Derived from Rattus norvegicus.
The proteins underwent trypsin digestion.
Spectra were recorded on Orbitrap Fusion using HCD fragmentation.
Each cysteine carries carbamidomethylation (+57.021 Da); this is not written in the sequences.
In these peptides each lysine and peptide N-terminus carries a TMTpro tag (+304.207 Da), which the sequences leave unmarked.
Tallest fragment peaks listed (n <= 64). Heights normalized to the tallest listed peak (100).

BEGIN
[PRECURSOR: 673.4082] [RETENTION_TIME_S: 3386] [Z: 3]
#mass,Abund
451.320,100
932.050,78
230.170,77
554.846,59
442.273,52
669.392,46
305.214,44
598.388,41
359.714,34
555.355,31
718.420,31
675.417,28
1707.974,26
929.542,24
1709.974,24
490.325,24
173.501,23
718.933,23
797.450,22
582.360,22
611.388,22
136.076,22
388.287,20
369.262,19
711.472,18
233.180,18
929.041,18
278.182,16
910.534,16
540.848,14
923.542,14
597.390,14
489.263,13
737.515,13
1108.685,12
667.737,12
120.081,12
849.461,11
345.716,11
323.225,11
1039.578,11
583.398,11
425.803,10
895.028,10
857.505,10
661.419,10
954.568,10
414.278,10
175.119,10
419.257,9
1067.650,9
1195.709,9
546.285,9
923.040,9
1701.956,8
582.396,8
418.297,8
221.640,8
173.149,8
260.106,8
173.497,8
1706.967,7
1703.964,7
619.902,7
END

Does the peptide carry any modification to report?
None to report.

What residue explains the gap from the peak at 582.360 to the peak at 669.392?
The observed gap, 87.032, agrees with the residue mass of serine (S), 87.032.

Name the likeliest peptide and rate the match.
KLEELQSMK [very strong, 99%]

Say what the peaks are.
451.320 y1; 554.846 b4++; 669.392 y3; 305.214 cleaved tag; 675.417 b6++; 490.325 b3++; 718.933 b7++; 797.450 y4; 582.360 y2; 611.388 b5++; 369.262 b1++; 910.534 y5; 737.515 b1; 1108.685 b4; 667.737 parent-NH3+++; 1039.578 y6; 425.803 b2++

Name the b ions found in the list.
b1, b2, b3, b4, b5, b6 and b7.

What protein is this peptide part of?
Protein piccolo (Pclo, Q9JKS6), residues 3201 to 3209.

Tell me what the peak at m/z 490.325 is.
That peak, m/z 490.325, is b3++: the first 3 residues (KLE), charge 2+.